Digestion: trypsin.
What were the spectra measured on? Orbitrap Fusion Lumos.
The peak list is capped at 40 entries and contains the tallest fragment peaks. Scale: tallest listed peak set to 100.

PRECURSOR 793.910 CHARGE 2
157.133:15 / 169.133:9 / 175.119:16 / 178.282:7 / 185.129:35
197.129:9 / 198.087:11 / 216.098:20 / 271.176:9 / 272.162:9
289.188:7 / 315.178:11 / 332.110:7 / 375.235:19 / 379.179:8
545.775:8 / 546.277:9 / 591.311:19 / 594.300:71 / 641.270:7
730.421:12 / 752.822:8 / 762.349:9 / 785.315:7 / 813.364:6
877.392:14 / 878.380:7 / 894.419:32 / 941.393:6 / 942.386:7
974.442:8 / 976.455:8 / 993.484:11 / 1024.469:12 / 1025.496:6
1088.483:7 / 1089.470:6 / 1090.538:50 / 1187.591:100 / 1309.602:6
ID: LASQPPVTSDTDSIR (high)
Modifications: none
Matched intensity: 77%
Bond coverage: 9 of 14
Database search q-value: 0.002
Measured neutral mass: 1585.805 Da
Interpreted peaks:
a2 157.133
int(PV-CO) 169.133
y1 175.119
b2 185.129
int(PV) 197.129
int(SQ-H2O) 198.087
int(SQ) 216.098
y2-NH3 271.176
b3 272.162
int(DTD) 332.110
y3 375.235
y10++ 545.775
y10++ isotope 546.277
y5 591.311
y11++ 594.300
y8-NH3 877.392
y8 894.419
y9-NH3 976.455
y9 993.484
y10 1090.538
y11 1187.591